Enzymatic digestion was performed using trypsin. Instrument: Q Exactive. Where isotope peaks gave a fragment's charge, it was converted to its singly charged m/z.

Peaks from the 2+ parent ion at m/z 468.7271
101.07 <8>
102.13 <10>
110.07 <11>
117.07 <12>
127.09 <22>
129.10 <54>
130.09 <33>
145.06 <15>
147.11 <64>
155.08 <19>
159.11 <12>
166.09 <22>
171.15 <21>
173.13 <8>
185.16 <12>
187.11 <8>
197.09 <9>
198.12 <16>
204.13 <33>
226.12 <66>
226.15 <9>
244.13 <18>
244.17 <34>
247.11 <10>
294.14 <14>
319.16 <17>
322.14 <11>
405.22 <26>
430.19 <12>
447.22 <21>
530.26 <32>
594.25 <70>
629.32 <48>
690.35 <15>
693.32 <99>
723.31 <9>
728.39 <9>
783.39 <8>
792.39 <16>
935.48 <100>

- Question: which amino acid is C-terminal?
  Lysine [K].

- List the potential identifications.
  GSVVM(ox)QDGK
Confidence in the match: 99%

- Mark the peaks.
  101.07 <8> [Imm-Q]
102.13 <10> [?]
110.07 <11> [?]
117.07 <12> [a2]
127.09 <22> [?]
129.10 <54> [y1-18]
130.09 <33> [y1-17]
145.06 <15> [b2]
147.11 <64> [y1]
155.08 <19> [?]
159.11 <12> [?]
166.09 <22> [?]
171.15 <21> [?]
173.13 <8> [?]
185.16 <12> [?]
187.11 <8> [y2-17]
197.09 <9> [?]
198.12 <16> [?]
204.13 <33> [y2]
226.12 <66> [b3-18]
226.15 <9> [?]
244.13 <18> [b3]
244.17 <34> [?]
247.11 <10> [int. VM(ox)]
294.14 <14> [?]
319.16 <17> [y3]
322.14 <11> [?]
405.22 <26> [?]
430.19 <12> [y4-17]
447.22 <21> [y4]
530.26 <32> [y5-64]
594.25 <70> [y5]
629.32 <48> [y6-64]
690.35 <15> [?]
693.32 <99> [y6]
723.31 <9> [?]
728.39 <9> [y7-64]
783.39 <8> [?]
792.39 <16> [y7]
935.48 <100> [?]

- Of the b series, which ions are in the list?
  b2 and b3.

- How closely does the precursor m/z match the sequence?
  Theory gives m/z 468.7264; the error is then +1.5 ppm.

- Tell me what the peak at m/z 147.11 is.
  The ion y1 accounts for m/z 147.11: the last residue (K), charge 1+.

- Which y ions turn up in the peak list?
  y1, y2, y3, y4, y5, y6 and y7.